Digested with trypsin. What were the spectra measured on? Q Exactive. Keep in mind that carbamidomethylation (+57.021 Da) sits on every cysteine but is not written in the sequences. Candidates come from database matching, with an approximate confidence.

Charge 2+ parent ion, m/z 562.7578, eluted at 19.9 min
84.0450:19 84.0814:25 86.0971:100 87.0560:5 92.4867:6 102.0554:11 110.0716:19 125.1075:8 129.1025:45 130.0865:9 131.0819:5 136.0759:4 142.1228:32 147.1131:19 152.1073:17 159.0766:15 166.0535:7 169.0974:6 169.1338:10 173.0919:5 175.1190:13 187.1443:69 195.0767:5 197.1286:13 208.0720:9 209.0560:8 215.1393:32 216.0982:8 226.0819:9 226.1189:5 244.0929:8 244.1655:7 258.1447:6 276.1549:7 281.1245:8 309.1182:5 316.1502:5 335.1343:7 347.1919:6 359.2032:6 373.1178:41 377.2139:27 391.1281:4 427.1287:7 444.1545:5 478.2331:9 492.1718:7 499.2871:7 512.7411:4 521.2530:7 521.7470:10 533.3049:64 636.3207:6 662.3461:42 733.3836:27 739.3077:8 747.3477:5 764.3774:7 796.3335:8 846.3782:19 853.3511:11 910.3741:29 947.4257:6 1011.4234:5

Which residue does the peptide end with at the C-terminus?
Residue: lysine (K).

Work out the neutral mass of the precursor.
Subtract 1.00728 from the m/z and multiply the result by 2: 1123.501 Da.

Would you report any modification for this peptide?
Yes, the peptide carries oxidation on M8.

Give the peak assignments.
147.1131: y1 +K
276.1549: y2 +E
347.1919: y3 +A
478.2331: y4 +M
739.3077: y7 +GGM[Oxidation]
796.3335: y8 +G
853.3511: y9 +G
910.3741: y10 +G
1011.4234: y11 +T
215.1393: b2 +LT
129.1025: y1-H2O
130.0865: y1-NH3
258.1447: y2-H2O
846.3782: y10-CH4SO
947.4257: y11-CH4SO
197.1286: b2-H2O
187.1443: a2
244.1655: a3
216.0982: int(TGG)
84.0450: immonium E-H2O
84.0814: immonium K-NH3
86.0971: immonium L/I
102.0554: immonium E

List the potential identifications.
LTGGGGGM[Oxidation]MAEK
Chance of being right: 90%
Other possibilities: LTGGGGGMM[Oxidation]AEK 5%
Same sequence; the site is what is uncertain.